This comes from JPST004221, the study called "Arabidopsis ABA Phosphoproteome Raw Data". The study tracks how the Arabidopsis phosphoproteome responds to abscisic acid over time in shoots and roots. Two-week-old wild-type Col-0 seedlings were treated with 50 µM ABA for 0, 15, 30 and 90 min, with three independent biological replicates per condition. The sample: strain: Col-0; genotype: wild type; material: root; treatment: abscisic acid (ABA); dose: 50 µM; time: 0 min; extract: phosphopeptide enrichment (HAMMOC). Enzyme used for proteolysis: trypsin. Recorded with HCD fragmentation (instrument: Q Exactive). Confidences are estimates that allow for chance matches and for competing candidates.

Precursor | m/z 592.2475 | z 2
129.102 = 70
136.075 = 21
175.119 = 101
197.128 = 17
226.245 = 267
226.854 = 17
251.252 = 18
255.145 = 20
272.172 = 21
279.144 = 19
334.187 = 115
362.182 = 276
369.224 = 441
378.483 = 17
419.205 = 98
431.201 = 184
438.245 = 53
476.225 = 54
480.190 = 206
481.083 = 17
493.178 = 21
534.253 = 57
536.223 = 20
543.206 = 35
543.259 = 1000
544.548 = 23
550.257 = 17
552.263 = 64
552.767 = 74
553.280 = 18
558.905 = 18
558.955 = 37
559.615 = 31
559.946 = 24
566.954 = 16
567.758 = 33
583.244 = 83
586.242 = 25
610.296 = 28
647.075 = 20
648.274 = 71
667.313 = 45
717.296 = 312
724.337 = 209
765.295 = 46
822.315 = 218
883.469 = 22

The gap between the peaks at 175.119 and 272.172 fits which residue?
With a residue mass of 97.053, proline (P) matches the gap of 97.053.

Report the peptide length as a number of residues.
Residues: 11.

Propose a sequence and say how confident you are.
1) [Gln->pyro-Glu]-QIHGGGDS[Phospho]PPR [99%]

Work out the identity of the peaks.
175.119 is y1, 197.128 is a2, 255.145 is y2-NH3, 272.172 is y2, 334.187 is a3, 362.182 is b3, 369.224 is y3, 419.205 is b4, 431.201 is y9-H3PO4++, 438.245 is y4-H3PO4, 476.225 is b5, 480.190 is y9++, 536.223 is y4, 543.259 is precursor-H3PO4++, 583.244 is precursor-H2O++, 610.296 is y6-H3PO4, 648.274 is b7, 667.313 is y7-H3PO4, 717.296 is b8-H3PO4, 724.337 is y8-H3PO4, 765.295 is y7, 822.315 is y8

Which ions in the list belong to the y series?
y1, y2, y3, y4, y7, y8 and y9.

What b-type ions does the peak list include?
b3, b4, b5 and b7.